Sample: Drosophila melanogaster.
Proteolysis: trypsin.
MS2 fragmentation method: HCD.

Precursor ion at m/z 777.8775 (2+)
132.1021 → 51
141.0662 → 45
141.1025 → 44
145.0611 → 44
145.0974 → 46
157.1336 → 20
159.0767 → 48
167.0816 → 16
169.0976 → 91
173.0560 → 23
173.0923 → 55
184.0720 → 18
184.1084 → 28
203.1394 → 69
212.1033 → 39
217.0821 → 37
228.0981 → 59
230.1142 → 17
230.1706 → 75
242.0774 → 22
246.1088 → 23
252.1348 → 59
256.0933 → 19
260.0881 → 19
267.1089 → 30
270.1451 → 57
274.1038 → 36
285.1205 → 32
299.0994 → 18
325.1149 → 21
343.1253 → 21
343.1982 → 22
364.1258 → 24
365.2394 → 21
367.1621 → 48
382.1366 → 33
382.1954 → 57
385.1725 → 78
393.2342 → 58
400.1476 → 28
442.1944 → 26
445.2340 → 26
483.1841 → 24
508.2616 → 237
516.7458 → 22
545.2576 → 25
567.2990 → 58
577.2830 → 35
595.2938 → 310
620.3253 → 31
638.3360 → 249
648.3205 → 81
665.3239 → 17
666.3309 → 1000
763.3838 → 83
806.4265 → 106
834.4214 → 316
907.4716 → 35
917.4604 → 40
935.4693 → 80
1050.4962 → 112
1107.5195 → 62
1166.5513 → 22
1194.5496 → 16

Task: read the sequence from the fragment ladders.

The precursor's neutral mass is 1553.740 Da, given m/z 777.8775 and charge 2+.

The b ladder begins at 1.007 (a proton) and is read from the N-terminus:
b1 393.2342: +392.2269 = Y with the terminal +229.16
b2 508.2616: +115.0274 = D
b3 595.2938: +87.0322 = S
b4 666.3309: +71.0371 = A
b5 763.3838: +97.0529 = P
b6 834.4214: +71.0376 = A
b7 935.4693: +101.0479 = T
b8 1050.4962: +115.0269 = D
b9 1107.5195: +57.0233 = G
b10 1194.5496: +87.0301 = S
Interval from the last b ion to the full peptide (MH+ less H2O): 342.19 = a gap, perhaps R + W

Combined: [TMT6plex]-YDSAPATDGS{342.19}. These steps give only the mass of each gap.

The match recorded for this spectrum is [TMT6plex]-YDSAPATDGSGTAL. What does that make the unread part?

GTAL weighs 342.190, for the gap of 342.19.
Its calculated mass is 1553.741 Da, and the precursor gives 1553.740.

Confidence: 99%
Ion assignments: 132.1021 (y1) | 203.1394 (y2) | 393.2342 (b1) | 508.2616 (b2) | 595.2938 (b3) | 666.3309 (b4) | 763.3838 (b5) | 834.4214 (b6) | 935.4693 (b7) | 1050.4962 (b8) | 1107.5195 (b9) | 1194.5496 (b10) | 343.1982 (y4-H2O) | 577.2830 (b3-H2O) | 648.3205 (b4-H2O) | 917.4604 (b7-H2O) | 365.2394 (a1) | 567.2990 (a3) | 638.3360 (a4) | 806.4265 (a6) | 907.4716 (a7) | 1166.5513 (a10) | 141.0662 (int SA-H2O) | 141.1025 (int AP-CO) | 145.0611 (int GS) | 145.0974 (int AT-CO) | 159.0767 (int SA) | 169.0976 (int AP) | 173.0560 (int DG) | 173.0923 (int AT) | 212.1033 (int GTA-H2O) | 217.0821 (int TD) | 228.0981 (int SGT-H2O) | 230.1142 (int GTA) | 242.0774 (int DGS-H2O) | 246.1088 (int SGT) | 252.1348 (int PAT-H2O) | 256.0933 (int DSA-H2O) | 260.0881 (int DGS) | 270.1451 (int PAT) | 274.1038 (int DSA) | 385.1725 (int PATD) | 442.1944 (int PATDG) | 230.1706 (cleaved tag)